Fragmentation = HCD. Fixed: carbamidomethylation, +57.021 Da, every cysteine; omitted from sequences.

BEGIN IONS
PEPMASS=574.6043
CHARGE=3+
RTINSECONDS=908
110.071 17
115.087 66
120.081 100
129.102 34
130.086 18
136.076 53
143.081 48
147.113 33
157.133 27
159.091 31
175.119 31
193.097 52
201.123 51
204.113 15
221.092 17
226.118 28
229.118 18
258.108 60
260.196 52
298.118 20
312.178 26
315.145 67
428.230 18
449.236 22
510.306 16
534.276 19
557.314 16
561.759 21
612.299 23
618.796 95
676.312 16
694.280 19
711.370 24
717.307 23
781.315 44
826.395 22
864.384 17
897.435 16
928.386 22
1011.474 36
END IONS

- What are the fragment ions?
  175.119 [y1]; 312.178 [y2]; 449.236 [y3]; 612.299 [y4]; 711.370 [y5]; 826.395 [y6]; 897.435 [y7]; 1011.474 [y8]; 618.796 [y10++]; 676.312 [y11++]; 143.081 [b2]; 258.108 [b3]; 561.759 [y9-NH3++]; 115.087 [a2]; 201.123 [internal DI-CO]; 226.118 [internal PQ]; 229.118 [internal DI]; 110.071 [immonium H]; 136.076 [immonium Y]

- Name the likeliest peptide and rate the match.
  AADIDPQNADVYHHR, probability 99%

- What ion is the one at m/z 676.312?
  That's y11++ at m/z 676.312, in other words the last 11 residues (DPQNADVYHHR), charge 2+.

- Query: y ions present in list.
  y1, y2, y3, y4, y5, y6, y7, y8, y10 and y11.

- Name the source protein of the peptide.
  Mitochondrial import receptor subunit TOM70 (TOMM70, O94826), residues 393 to 407.